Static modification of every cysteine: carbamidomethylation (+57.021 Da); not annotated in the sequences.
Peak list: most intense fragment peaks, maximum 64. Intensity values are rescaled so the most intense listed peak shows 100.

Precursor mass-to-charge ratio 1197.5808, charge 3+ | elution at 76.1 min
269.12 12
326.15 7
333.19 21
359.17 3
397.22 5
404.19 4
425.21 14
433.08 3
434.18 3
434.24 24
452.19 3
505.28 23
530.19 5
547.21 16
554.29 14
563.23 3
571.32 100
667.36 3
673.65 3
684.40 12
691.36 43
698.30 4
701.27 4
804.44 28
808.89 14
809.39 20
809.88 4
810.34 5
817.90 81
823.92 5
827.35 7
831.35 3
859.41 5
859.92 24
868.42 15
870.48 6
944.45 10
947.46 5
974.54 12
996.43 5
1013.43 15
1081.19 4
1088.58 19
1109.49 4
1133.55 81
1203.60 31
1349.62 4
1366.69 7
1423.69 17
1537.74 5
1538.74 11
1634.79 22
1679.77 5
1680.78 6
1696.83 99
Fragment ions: 333.19 (y2), 434.24 (y3), 505.28 (y4), 691.36 (y5), 804.44 (y6), 974.54 (y8), 1088.58 (y9), 1203.60 (y10), 1366.69 (y11), 1423.69 (y12), 1537.74 (y13), 1634.79 (y14), 817.90 (y14^2), 868.42 (y15^2), 947.46 (y17^2), 808.89 (y14-18^2), 809.39 (y14-17^2), 859.41 (y15-18^2), 859.92 (y15-17^2), 1679.77 (b16-17), 269.12 (internal PNG), 547.21 (internal PNGYD), 1538.74 (y13 13C), 1680.78 (b16-17 13C)
Proposed peptide: AGHLNGVYYQGGTYSKASTPNGYDNGIIWATWK with an M+1 precursor (more likely than not, 80%); else AGHLN[Deamidated]GVYYQGGTYSKASTPNGYDNGIIWATWK (less likely, 5%)
Protein match: Fibrinogen gamma chain (FGG, P02679); Residues: 367-399; Taxon: Homo sapiens; Observed mass: 3589.721 Da (M+1 peak)

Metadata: The sample was prepared from Homo sapiens. Conditions of this sample: clinical group: rheumatoid arthritis; material: CD56+ NK cells; treatment: tocilizumab; time: 4 months; method: LC-MS/MS Q Exactive. Fragmentation by HCD.